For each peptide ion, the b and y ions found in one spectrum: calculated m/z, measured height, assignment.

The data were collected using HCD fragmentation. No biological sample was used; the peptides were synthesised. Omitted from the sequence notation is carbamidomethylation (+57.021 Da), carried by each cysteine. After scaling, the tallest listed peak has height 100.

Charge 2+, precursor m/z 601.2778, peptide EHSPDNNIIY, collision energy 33
182.081 28 y1
267.109 8 b2
295.165 23 y2
340.635 2 b6++
354.141 9 b3
397.657 17 b7++
454.199 3 b8++
566.221 6 b5
680.263 14 b6
794.306 100 b7
907.390 52 b8
1020.474 4 b9

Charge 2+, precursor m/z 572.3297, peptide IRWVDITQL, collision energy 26
132.102 21 y1
260.160 26 y2
361.208 18 y3
442.753 18 b7++
555.340 24 b4
670.367 48 b5
783.451 100 b6
884.499 75 b7
1012.557 47 b8

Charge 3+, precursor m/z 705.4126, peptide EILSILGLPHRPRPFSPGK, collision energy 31
147.113 10 y1
243.134 30 b2
301.187 3 y3
356.218 5 b3
443.250 3 b4
443.251 3 y8++
632.340 4 y6
638.357 13 y11++
694.899 2 y12++
723.410 49 y13++
779.952 72 y14++
836.494 38 y15++
880.010 100 y16++
885.494 6 y8
936.552 90 y17++
993.094 2 y18++

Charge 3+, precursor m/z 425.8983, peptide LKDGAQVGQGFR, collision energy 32
175.119 17 y1
242.186 6 b2
243.140 2 b5++
307.169 5 b6++
322.187 3 y2
356.703 2 b7++
379.209 36 y3
414.235 3 b4
477.754 3 b10++
485.272 6 b5
507.267 27 y4
564.289 100 y5
581.802 6 y11++
613.330 22 b6
663.357 24 y6
769.420 3 b8

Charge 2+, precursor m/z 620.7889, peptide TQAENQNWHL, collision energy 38
132.102 5 y1
230.114 90 b2
269.161 100 y2
301.151 11 b3
455.240 20 y3
569.283 12 y4
697.342 5 y5
811.385 12 y6
940.427 7 y7
1011.464 17 y8